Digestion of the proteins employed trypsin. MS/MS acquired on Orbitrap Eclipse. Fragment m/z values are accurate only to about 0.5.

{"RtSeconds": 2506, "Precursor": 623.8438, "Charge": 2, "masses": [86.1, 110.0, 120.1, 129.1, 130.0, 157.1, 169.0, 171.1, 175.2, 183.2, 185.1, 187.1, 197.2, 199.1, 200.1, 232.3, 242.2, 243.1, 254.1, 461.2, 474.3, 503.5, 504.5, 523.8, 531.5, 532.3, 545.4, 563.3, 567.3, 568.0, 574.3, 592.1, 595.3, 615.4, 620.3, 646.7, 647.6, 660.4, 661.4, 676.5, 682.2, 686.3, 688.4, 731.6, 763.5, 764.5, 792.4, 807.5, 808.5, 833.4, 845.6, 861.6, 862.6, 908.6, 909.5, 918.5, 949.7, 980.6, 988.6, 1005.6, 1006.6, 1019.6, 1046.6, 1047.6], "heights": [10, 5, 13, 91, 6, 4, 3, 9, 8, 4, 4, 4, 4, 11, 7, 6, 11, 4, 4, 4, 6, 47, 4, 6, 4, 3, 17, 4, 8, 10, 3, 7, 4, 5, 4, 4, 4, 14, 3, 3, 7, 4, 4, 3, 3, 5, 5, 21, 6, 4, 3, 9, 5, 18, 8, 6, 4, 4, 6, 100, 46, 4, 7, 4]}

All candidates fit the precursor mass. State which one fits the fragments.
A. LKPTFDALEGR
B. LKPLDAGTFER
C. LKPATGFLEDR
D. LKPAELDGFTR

A, namely LKPTFDALEGR.

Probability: 99%
Explained peaks: 120.1 -> imm F, 157.1 -> y1-18, 175.2 -> y1, 232.3 -> y2, 242.2 -> b2, 474.3 -> y4, 503.5 -> y9(2+), 545.4 -> y5, 567.3 -> y10(2+), 660.4 -> y6, 661.4 -> y6 iso1, 807.5 -> y7, 808.5 -> y7 iso1, 908.6 -> y8, 909.5 -> y8 iso1, 988.6 -> y9-17, 1005.6 -> y9, 1006.6 -> y9 iso1